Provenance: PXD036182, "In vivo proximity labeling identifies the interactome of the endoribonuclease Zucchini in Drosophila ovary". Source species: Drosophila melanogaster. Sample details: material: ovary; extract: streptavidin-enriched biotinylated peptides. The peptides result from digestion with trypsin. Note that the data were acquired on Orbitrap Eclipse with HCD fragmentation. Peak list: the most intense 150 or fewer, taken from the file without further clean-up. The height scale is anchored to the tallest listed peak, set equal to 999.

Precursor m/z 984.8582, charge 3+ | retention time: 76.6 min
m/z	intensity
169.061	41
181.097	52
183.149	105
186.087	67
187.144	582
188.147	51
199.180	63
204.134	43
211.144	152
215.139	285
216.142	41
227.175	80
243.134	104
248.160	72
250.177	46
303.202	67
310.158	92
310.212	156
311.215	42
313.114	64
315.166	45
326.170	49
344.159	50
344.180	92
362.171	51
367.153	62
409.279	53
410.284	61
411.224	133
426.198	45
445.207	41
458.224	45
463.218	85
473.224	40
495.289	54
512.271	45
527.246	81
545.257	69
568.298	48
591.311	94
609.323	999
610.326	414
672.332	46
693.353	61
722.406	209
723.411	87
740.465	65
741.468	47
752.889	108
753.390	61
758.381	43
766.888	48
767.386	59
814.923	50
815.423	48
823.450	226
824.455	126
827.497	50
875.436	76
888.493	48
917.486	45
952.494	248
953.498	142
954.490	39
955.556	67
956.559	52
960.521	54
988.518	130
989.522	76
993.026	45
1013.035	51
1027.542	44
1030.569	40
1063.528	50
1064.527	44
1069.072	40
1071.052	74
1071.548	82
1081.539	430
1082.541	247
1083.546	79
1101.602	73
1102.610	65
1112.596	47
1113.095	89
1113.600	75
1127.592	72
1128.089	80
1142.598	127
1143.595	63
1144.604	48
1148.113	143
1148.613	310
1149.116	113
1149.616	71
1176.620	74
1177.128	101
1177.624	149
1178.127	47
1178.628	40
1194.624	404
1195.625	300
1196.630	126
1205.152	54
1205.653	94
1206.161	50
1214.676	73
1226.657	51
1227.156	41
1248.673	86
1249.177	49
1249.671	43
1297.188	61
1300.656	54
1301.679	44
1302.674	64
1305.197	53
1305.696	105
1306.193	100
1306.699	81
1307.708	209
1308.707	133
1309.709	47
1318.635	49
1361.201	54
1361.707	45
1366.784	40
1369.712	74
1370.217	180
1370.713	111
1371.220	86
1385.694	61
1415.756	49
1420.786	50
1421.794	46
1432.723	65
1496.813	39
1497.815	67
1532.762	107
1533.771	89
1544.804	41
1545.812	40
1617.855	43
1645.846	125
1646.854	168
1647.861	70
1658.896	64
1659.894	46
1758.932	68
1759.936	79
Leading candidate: TLENSIASIRENGFLILEETLPTYTK (confidence 0.99)
Modified residues: none
Chemical formula: C132H214N32O44
Theoretical neutral mass: 2951.5492 Da
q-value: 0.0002
Marked peaks: y5 at 609.32; a2 at 187.14; y9 at 1081.54; y5 isotope at 610.33; y10 at 1194.62; y20(2+) isotope at 1148.61; y10 isotope at 1195.63; b2 at 215.14; y8 at 952.49; y9 isotope at 1082.54; y7 at 823.45; y6 at 722.41; y11 at 1307.71; y24(2+) isotope at 1370.22; b15 isotope at 1646.85; int LP at 211.14; y20(2+) at 1148.11; y8 isotope at 953.50; y3 at 411.22; y11 isotope at 1308.71; y7 isotope at 824.46; y10 2nd isotope at 1196.63; b15 at 1645.85; y20(2+) 2nd isotope at 1149.12; y24(2+) 2nd isotope at 1370.71; b14 at 1532.76; int LP-CO at 183.15; y23(2+) isotope at 1305.70; int LE at 243.13; y23(2+) 2nd isotope at 1306.19; y5-H2O at 591.31; b3 at 344.18; b14 isotope at 1533.77; y19(2+) isotope at 1113.10; y6 isotope at 723.41; y24(2+) 3rd isotope at 1371.22; int PTYT at 463.22; b5-H2O at 527.25; y23(2+) 3rd isotope at 1306.70; int LI at 227.18; b16 isotope at 1759.94; y9 2nd isotope at 1083.55; y19(2+) 2nd isotope at 1113.60; y24(2+) at 1369.71; y10-H2O at 1176.62; y2 at 248.16; y20(2+) 3rd isotope at 1149.62; b15 2nd isotope at 1647.86; b5 at 545.26; b16 at 1758.93; int LI-CO at 199.18; b13(2+) at 693.35; b13 at 1385.69; b14(2+) isotope at 767.39; y24-NH3(2+) at 1361.20; y23(2+) at 1305.20; a2 isotope at 188.15; int PTY at 362.17; int PTY-H2O at 344.16; y9-H2O at 1063.53; y12 at 1420.79; b15-NH3(2+) at 814.92; b3-H2O at 326.17; b14(2+) at 766.89; b15-NH3(2+) isotope at 815.42; y11 2nd isotope at 1309.71; y19(2+) at 1112.60; y12 isotope at 1421.79; int NSI at 315.17; y24-NH3(2+) isotope at 1361.71; y4 at 512.27; b4 at 458.22; y9-H2O isotope at 1064.53; a15 at 1617.86; b14-NH3(2+) at 758.38; b2 isotope at 216.14; int LEET at 473.22; y18(2+) at 1069.07